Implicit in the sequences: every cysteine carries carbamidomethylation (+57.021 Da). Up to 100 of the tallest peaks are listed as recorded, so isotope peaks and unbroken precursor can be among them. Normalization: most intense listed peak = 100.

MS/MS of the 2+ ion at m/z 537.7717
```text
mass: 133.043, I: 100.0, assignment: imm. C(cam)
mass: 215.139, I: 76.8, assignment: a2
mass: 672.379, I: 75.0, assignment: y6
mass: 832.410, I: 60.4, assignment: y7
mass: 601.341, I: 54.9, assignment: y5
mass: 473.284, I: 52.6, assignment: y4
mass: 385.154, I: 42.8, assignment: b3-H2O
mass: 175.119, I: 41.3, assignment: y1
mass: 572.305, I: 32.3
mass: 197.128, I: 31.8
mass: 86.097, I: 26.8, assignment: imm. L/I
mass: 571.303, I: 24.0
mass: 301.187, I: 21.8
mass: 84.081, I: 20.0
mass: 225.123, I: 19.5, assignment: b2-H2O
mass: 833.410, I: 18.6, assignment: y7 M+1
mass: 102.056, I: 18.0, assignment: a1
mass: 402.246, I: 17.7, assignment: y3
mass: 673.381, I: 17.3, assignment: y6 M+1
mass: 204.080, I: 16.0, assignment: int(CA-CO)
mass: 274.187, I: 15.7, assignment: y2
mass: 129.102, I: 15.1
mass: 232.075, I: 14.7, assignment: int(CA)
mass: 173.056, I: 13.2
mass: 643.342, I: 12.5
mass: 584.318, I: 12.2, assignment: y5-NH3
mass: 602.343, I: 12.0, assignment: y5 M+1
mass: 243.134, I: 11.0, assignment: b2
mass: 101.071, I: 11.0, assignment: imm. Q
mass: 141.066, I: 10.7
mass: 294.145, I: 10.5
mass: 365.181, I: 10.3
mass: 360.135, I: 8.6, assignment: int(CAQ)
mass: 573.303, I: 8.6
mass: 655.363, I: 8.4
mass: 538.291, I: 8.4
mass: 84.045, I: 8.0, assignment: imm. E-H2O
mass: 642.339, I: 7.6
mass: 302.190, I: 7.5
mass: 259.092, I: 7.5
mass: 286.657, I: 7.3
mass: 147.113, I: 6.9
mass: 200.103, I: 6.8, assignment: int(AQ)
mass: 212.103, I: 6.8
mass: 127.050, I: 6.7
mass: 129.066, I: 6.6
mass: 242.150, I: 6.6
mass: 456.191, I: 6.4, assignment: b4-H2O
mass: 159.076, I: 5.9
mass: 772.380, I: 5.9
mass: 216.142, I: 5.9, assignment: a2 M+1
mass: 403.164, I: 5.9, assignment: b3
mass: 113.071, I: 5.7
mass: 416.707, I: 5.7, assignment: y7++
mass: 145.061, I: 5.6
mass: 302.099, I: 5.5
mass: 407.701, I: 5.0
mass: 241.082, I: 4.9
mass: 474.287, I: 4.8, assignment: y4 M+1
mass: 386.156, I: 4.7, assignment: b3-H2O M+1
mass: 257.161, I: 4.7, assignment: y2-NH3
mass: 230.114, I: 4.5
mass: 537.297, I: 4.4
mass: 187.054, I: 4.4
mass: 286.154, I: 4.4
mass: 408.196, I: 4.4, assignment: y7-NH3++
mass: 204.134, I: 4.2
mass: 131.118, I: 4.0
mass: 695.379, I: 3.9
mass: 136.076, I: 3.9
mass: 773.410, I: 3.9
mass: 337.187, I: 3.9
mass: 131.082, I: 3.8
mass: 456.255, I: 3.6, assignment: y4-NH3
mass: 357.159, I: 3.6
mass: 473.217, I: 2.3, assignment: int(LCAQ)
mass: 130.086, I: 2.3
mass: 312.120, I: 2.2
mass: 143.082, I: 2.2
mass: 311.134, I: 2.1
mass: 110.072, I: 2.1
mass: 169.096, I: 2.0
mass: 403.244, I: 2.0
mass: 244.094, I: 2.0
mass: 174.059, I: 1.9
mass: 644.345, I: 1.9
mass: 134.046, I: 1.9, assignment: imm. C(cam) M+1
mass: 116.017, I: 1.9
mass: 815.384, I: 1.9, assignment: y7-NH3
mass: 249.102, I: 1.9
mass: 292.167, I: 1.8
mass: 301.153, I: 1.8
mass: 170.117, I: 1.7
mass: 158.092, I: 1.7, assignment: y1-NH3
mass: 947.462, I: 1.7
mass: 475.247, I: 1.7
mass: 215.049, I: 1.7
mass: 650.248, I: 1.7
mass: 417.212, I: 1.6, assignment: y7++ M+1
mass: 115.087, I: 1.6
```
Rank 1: ELCAQAQVR
How sure: very high
Runners-up: none
Modified residues: only the fixed ones | Molecular formula: C43H75N15O15S | Monoisotopic mass: 1073.5288 Da | Mass error: +0.1 ppm | Protein: Serine-threonine protein kinase (MXAN_1088, Q1DDC5) | Precursor neutral mass: 1073.529 Da | Residues the ladder does not order: E1-L2

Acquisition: Derived from Myxococcus xanthus DK 1622. Experimental condition: strain: DK1622 derivative. Digestion was done with trypsin. The mass spectrometer was Q Exactive.